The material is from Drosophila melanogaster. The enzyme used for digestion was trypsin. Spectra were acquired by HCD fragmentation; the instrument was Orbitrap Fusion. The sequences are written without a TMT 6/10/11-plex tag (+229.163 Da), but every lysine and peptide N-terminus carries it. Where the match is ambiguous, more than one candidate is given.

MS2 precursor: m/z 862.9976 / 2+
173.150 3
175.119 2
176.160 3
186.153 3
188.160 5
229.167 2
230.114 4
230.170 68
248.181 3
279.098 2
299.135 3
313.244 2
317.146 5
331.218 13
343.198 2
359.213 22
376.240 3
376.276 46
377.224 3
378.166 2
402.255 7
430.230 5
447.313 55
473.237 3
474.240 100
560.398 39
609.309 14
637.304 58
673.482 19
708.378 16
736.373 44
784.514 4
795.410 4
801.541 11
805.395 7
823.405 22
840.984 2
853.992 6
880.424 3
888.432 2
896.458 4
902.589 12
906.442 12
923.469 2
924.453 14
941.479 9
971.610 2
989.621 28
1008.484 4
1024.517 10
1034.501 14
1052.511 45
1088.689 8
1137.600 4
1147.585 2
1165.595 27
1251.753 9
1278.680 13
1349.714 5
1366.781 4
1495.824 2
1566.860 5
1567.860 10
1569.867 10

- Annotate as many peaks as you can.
  y1 (376.28) | y2 (447.31) | y3 (560.40) | y4 (673.48) | y5 (801.54) | y6 (902.59) | y7 (989.62) | y8 (1088.69) | y9 (1251.75) | y10 (1366.78) | b1 (359.21) | b2 (474.24) | b3 (637.30) | b4 (736.37) | b5 (823.41) | b6 (924.45) | b7 (1052.51) | b8 (1165.60) | b9 (1278.68) | b10 (1349.71) | y5-NH3 (784.51) | y7-H2O (971.61) | b5-H2O (805.40) | b6-H2O (906.44) | b7-H2O (1034.50) | b8-H2O (1147.59) | a1 (331.22) | a3 (609.31) | a4 (708.38) | a5 (795.41) | a6 (896.46) | a7 (1024.52) | a8 (1137.60) | precursor-H2O 2+ (853.99) | TQ internal (230.11) | DY internal (279.10) | STQ-H2O internal (299.14) | STQ internal (317.15) | TQI internal (343.20) | DYV internal (378.17) | STQI internal (430.23) | intact tag (230.17)

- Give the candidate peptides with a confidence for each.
  EDYVSTQIIAK
Certainty: very strong, 99%
Runners-up: none in contention

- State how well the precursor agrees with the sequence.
  Expected m/z 862.9954; deviation +2.6 ppm.

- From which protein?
  GH11341p (Rpn5, Q9V3Z4), residues 197 to 207.